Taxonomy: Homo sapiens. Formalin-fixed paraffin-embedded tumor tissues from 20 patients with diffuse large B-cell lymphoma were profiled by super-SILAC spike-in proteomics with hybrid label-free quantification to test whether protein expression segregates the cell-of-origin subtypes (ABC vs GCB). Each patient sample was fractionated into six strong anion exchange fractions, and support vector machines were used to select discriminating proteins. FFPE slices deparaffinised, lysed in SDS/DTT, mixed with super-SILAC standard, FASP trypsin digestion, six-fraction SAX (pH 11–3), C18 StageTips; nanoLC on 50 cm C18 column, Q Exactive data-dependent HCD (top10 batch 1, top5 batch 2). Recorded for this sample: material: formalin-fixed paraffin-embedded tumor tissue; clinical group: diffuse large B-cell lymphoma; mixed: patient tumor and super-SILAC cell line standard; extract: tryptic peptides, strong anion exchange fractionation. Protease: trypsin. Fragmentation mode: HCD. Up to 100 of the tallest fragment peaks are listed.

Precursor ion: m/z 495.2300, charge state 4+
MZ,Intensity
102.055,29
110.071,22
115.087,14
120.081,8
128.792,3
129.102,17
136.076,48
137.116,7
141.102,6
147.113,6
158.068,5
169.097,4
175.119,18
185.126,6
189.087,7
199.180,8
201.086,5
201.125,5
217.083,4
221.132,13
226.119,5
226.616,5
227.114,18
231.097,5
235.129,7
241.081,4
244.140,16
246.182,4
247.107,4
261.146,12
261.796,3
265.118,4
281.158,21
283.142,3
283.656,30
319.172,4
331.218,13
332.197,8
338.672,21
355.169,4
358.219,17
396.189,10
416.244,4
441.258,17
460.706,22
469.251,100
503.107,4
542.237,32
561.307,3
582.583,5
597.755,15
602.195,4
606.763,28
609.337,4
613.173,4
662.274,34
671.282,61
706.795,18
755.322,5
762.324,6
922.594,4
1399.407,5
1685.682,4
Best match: SRPQPAEEYEDDTERR [0.99]
PTMs: none
Formula: C80H124N26O33
Calculated mass: 1976.8824 Da
Precursor mass error: +4.3 ppm
Intensity explained: 73%
Backbone bonds with an ion: 12 of 15
Neutral mass: 1976.891 Da
Residues the ladder does not order: S1-R2, P3-Q4, T13-E14
Explained peaks: 175.119 = y1; 331.218 = y2; 561.307 = y4; 281.158 = y4(2+); 338.672 = y5(2+); 226.119 = y5(3+); 396.189 = y6(2+); 460.706 = y7(2+); 542.237 = y8(2+); 606.763 = y9(2+); 671.282 = y10(2+); 706.795 = y11(2+); 755.322 = y12(2+); 244.140 = b2; 469.251 = b4; 235.129 = b4(2+); 283.656 = b5(2+); 319.172 = b6(2+); 597.755 = y9-H2O(2+); 662.274 = y10-H2O(2+); 227.114 = b2-NH3; 226.616 = b4-NH3(2+); 441.258 = a4; 141.102 = int(PA-CO); 169.097 = int(PA); 189.087 = int(DT-CO); 201.086 = int(AE); 217.083 = int(DT); 231.097 = int(TE); 102.055 = immonium E; 136.076 = immonium Y